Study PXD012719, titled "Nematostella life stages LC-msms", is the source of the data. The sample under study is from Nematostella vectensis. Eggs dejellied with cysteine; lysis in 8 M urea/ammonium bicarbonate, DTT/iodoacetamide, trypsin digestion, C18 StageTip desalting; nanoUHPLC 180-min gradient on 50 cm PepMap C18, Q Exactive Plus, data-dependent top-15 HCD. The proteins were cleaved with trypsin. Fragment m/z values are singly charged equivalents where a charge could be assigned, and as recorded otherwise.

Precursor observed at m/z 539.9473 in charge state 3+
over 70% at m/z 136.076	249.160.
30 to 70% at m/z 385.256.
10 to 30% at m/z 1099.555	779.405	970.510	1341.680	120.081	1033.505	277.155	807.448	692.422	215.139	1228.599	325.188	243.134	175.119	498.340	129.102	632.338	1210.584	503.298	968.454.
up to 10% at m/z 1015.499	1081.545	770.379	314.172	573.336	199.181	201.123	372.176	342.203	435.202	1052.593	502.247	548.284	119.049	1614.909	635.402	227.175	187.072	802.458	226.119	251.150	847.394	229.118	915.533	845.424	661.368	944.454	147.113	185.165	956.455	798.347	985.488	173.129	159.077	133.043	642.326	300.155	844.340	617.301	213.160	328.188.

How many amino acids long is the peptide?
The peptide has 13 residues.

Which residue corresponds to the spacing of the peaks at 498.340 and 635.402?
The gap is 137.062, which matches histidine (H), residue mass 137.059.

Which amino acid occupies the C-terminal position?
That is arginine (R).

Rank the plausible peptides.
1. YILEEYDGHLPIR | 99%

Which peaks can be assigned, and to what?
imm Y	136.076
y1	175.119
int(IL-CO)	199.181
int(LE-CO)	215.139
int(IL)	227.175
int(LE)	243.134
a2	249.160
int(HL)	251.150
b2	277.155
int(LEE)	372.176
y3	385.256
y4	498.340
y5	635.402
y6	692.422
y7	807.448
y8	970.510
y9-H2O	1081.545
y9	1099.555
y10-H2O	1210.584
y10	1228.599
y11	1341.680

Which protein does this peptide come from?
Nicotinamide phosphoribosyltransferase (NEMVEDRAFT_v1g135670, A7SWS1), residues 92 to 104.

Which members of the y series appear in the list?
y1, y3, y4, y5, y6, y7, y8, y9, y10 and y11.